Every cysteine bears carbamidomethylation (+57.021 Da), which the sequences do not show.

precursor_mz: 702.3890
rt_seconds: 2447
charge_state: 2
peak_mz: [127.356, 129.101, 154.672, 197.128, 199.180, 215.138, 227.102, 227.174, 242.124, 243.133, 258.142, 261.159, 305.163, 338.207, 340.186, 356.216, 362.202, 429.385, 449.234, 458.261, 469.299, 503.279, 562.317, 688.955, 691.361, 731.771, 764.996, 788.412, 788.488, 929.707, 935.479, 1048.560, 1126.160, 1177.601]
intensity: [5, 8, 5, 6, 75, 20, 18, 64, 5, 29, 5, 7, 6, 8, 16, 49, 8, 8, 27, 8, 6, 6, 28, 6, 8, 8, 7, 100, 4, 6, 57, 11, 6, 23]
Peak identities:
129.101,y1-18
199.180,a2
215.138,int LE-28
227.102,int PE
227.174,b2
243.133,int LE
258.142,y2-17
261.159,int IF
338.207,b3-18
340.186,int PEL
356.216,b3
362.202,y3
449.234,y4
469.299,b4
562.317,y5
691.361,y6
788.412,y7
935.479,y8
1048.560,y9
1177.601,y10
Sequences that fit:
1. LLEIFPELSSQK	very strong
Mods: none
Elemental formula: C65H106N14O20
Intensity explained: 87%
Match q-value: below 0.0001
Taxon: Flavobacterium johnsoniae
Measured neutral mass: 1402.763 Da
Order taken from the database: S10-K12

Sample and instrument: The sample was sourced from Flavobacterium johnsoniae UW101. The sample: strain: UW101; material: soluble fraction; extract: SDS-PAGE gel bands, trypsin digest. The peptides result from digestion with trypsin. Mass spectrometer used: Orbitrap Fusion Lumos.